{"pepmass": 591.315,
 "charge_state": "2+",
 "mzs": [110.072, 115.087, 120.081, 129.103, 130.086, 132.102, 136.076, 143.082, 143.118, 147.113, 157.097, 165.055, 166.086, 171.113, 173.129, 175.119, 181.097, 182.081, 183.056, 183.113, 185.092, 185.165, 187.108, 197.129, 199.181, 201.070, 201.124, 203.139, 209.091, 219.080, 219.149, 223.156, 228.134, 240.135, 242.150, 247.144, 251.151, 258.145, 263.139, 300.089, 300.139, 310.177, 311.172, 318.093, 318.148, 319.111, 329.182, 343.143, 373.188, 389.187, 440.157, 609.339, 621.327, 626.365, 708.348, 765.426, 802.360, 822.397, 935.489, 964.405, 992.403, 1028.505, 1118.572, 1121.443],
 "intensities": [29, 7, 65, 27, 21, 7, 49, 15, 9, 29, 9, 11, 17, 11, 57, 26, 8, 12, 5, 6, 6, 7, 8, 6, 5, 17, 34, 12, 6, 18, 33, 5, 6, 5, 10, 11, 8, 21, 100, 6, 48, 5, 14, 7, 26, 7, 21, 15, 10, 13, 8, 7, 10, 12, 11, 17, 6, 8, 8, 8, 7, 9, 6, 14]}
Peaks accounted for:
y1 +K 147.11
y2 +Y 310.18
y5 +PDV 621.33
y6 +S 708.35
y7 +N 822.40
y8 +I 935.49
b2 +FV 247.14
y1-H2O 129.10
y1-NH3 130.09
a2 219.15
imm F 120.08
imm Y 136.08
Possible identities:
1. FVINSPDVYK	90%
Modifications: none
Molecular formula: C56H84N12O16
Explained intensity: 27%
Observed mass: 1180.615 Da
Order not fixed by the main ion series: F1-V2, P6-V8

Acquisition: Organisms in this study: Spodoptera frugiperda and Trichoplusia ni. Experimental condition: strain: Sf21; material: cells; extract: tryptic peptides, high pH reversed-phase prefractionated; method: MaxQuant Andromeda peak list, HCD FTMS. The digestion used trypsin. Fragment peaks have been charge-reduced to 1+ wherever their charge could be determined.